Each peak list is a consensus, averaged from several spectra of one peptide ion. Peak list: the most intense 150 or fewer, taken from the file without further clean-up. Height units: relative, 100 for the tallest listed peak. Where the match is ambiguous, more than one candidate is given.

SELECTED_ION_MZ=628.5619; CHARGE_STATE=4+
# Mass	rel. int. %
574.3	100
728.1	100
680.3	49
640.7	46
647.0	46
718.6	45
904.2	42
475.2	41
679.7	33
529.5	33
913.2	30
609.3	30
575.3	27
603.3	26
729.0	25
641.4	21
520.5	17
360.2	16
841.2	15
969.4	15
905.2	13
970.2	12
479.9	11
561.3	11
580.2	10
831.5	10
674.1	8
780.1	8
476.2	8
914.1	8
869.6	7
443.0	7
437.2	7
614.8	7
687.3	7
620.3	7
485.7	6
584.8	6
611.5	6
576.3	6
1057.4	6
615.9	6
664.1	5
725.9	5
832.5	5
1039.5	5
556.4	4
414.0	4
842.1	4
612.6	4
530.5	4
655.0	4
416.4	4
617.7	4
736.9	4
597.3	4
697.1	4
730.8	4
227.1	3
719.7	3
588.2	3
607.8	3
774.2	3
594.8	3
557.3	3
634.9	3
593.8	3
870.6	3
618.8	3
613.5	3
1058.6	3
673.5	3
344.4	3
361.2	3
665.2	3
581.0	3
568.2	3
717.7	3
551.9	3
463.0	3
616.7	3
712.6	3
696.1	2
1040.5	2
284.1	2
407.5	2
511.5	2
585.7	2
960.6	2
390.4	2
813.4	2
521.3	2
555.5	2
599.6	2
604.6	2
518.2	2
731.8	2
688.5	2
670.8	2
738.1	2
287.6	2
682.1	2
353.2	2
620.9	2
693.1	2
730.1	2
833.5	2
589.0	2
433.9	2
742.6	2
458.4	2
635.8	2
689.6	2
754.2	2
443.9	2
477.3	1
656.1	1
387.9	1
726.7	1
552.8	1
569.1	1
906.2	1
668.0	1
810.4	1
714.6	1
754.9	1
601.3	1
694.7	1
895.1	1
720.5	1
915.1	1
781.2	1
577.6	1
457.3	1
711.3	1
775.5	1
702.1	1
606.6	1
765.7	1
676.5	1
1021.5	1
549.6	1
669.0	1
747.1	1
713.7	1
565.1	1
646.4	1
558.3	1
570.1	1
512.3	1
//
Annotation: 360.2 is y3; 361.2 is y3 isotope; 475.2 is y4; 476.2 is y4 isotope; 529.5 is y10++; 561.3 is b15+++; 574.3 is y5; 575.3 is y5 isotope; 580.2 is b16+++; 609.3 is b17+++; 647.0 is b18+++; 679.7 is b19+++; 687.3 is y6; 728.1 is b13++; 831.5 is y8; 832.5 is y8 isotope; 841.2 is b15++; 904.2 is b17-H2O++; 913.2 is b17++; 969.4 is b18++
Best hit: RKQPPTSEPM(+15.99)ASQPEGSLVDGQR
Probability correct: 99%
Could also be: n/a
Modified residues: oxidation on M10; Elemental formula: C103H171N33O38S; Calculated mass: 2510.2183 Da; Order taken from the database: R1-Q13, P14-E15, G21-R23

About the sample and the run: Sampled organism(s): Rattus norvegicus. Fragment ions were generated by CID. Fragment masses are of low resolution, good to about 0.5 m/z.